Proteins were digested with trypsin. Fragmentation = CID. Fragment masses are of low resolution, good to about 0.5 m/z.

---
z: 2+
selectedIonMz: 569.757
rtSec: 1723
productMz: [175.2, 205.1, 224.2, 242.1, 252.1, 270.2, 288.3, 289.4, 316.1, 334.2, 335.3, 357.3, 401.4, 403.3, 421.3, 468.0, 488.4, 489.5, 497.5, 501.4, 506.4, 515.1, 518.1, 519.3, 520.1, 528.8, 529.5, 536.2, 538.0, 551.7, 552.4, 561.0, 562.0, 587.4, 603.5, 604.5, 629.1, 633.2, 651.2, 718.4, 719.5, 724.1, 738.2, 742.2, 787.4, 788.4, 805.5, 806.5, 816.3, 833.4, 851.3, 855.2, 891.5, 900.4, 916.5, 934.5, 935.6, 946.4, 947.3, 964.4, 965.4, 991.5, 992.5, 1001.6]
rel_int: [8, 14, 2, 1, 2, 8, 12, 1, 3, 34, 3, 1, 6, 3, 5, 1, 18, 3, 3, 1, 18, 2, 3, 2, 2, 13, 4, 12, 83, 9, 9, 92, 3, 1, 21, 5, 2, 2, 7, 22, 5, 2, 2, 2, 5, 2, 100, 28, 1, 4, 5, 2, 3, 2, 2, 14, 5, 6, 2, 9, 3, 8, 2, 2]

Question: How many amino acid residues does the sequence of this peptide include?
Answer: Peptide length = 10 residues.

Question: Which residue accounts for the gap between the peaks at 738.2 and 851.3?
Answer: A gap of 113.1 fits leucine or isoleucine (L/I), residue mass 113.1.

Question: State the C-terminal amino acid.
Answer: Arginine [R].

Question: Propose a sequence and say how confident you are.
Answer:
1. M(ox)GESDDSLIR - secure

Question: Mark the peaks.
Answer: y(1) = 175.2, y(2) = 288.3, y(3) = 401.4, y(4) = 488.4, y(5) = 603.5, y(6) = 718.4, y(7) = 805.5, y(8) = 934.5, y(9) = 991.5, b(2) = 205.1, b(3) = 334.2, b(4) = 421.3, b(5) = 536.2, b(6) = 651.2, b(7) = 738.2, b(8) = 851.3, b(9) = 964.4, y(2)-18 = 270.2, y(7)-18 = 787.4, y(8)-18 = 916.5, b(3)-18 = 316.1, b(6)-18 = 633.2, b(8)-18 = 833.4, b(9)-18 = 946.4, parent-18(2+) = 561.0, y(4) M+1 = 489.5, y(5) M+1 = 604.5, y(6) M+1 = 719.5, y(7) M+1 = 806.5, y(8) M+1 = 935.6, b(9)-18 M+1 = 947.3, b(9) M+1 = 965.4, y(9) M+1 = 992.5

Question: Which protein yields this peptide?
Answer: 40S ribosomal protein S21 (A0A8W8JJ07), residues 62 to 71 (other genes whose proteins hold it: 4).